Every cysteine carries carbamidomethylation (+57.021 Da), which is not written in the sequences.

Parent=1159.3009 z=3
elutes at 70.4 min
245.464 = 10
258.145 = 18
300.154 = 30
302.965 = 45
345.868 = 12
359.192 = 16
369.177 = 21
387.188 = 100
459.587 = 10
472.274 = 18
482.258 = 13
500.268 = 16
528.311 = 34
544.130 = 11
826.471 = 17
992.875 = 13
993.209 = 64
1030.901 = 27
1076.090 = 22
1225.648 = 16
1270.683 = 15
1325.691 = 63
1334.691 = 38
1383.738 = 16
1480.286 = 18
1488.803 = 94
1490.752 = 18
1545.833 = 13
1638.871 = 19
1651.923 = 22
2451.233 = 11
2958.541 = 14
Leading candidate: SLGEIPIVESEIKKEAGELKPEEEITVGPVQK [uncertain, 60%]
Measured neutral mass: 3474.881 Da
Annotated peaks:
y(5): 528.31
y(12): 1325.69
y(25)(2+): 1383.74
y(27)(2+): 1488.80
b(3): 258.15
b(4): 387.19
b(5): 500.27
b(20)(2+): 1076.09
y(27)-17(2+): 1480.29
b(4)-18: 369.18
b(5)-18: 482.26
a(4): 359.19
a(5): 472.27
internal-LGE: 300.15

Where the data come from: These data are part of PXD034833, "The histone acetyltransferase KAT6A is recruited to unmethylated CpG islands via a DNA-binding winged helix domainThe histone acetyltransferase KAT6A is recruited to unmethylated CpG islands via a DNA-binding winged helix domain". The analysed material came from Homo sapiens. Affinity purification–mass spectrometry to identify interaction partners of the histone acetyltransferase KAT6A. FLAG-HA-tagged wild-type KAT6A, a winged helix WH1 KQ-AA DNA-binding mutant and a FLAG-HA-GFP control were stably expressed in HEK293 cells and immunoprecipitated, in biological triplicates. Recorded for this sample: strain: HEK293; material: cells; extract: FLAG immunoprecipitation. The enzyme used for digestion was trypsin. Mass spectrometer: Q Exactive HF. Fragmentation method: HCD.